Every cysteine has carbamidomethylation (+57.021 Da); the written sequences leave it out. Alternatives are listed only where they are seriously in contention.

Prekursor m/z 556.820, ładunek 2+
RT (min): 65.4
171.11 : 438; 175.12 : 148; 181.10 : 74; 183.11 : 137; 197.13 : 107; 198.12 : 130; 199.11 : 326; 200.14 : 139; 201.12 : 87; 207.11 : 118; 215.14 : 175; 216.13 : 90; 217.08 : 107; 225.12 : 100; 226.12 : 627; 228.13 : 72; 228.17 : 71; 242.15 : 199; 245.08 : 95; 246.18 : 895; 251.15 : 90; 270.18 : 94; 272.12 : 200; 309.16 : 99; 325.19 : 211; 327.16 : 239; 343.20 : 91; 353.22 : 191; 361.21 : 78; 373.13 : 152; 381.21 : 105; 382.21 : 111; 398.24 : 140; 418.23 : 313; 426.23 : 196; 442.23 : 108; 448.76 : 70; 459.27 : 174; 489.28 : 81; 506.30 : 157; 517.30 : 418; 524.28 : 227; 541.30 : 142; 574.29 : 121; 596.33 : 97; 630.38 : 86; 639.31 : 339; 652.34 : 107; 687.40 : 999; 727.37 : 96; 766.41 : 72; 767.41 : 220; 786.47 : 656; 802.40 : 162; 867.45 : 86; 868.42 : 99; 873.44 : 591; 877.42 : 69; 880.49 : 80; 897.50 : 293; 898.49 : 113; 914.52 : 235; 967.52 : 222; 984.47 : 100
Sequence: TPQVGIVGDVK
Confidence: 0.99
Share of listed intensity explained: 60%
Bond coverage: 9 of 10
Peak annotations: 687.40 -> y7; 246.18 -> y2; 786.47 -> y8; 226.12 -> internal PQ; 171.11 -> a2; 517.30 -> y5; 199.11 -> b2; 418.23 -> y4; 897.50 -> y9-17; 327.16 -> b3; 914.52 -> y9; 325.19 -> internal PQV; 272.12 -> internal VGD; 426.23 -> b4; 506.30 -> y10^2; 398.24 -> a4; 200.14 -> internal QV-28; 198.12 -> internal PQ-28; 382.21 -> internal PQVG; 309.16 -> b3-18; 596.33 -> b6; 270.18 -> internal VGI; 343.20 -> y3-18; 867.45 -> b9; 630.38 -> y6; 361.21 -> y3; 181.10 -> b2-18; 228.13 -> internal QV; 228.17 -> y2-18; 448.76 -> y9-18^2

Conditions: Proteolysis: trypsin. The measurements were made on Q Exactive.